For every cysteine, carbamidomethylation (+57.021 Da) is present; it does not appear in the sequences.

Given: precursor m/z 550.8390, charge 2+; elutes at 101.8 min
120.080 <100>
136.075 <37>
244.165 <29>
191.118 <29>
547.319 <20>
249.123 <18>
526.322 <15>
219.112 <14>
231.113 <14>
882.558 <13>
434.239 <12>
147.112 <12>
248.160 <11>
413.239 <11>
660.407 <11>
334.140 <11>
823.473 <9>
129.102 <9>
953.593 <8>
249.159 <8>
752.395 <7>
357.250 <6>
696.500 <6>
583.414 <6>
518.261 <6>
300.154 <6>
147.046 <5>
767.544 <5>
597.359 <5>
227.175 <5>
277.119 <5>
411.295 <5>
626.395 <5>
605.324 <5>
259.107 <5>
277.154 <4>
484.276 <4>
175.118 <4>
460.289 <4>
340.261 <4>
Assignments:
ion	m/z
imm(F)	120.08
y2	244.17
a2	191.12
b2	219.11
y8	882.56
y1	147.11
int. DALL	413.24
b3	334.14
y1-H2O	129.10
y9	953.59
y3	357.25
y6	696.50
y5	583.41
b5	518.26
int. DAL	300.15
y7	767.54
int. LL	227.18
int. ALLI	411.30
int. LLI	340.26
Assignment: FADALLIIPK
Match confidence: almost certain
Lower-ranked matches: none
Molecular formula: C54H89N11O13 | Mass error: -0.6 ppm | Explained intensity: 58% | Bonds covered: 8 of 9 | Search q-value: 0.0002 | Peptide ends: one end was not made by the enzyme | Order not fixed by the main ion series: none

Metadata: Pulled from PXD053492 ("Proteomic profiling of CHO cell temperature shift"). This one is from Cricetulus griseus. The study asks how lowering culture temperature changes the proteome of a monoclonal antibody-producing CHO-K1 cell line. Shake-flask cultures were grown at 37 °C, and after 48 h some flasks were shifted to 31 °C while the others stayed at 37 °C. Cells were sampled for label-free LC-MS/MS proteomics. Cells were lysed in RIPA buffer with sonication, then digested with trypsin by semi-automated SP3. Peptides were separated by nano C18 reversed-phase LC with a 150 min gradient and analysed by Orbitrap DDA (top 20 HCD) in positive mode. Recorded for this sample: strain: CHO-K1 (monoclonal antibody producing); material: cells; medium: SFM-II; treatment: temperature shift to 31 °C. Digestion was done with trypsin. Spectra were recorded on Orbitrap Eclipse using HCD fragmentation.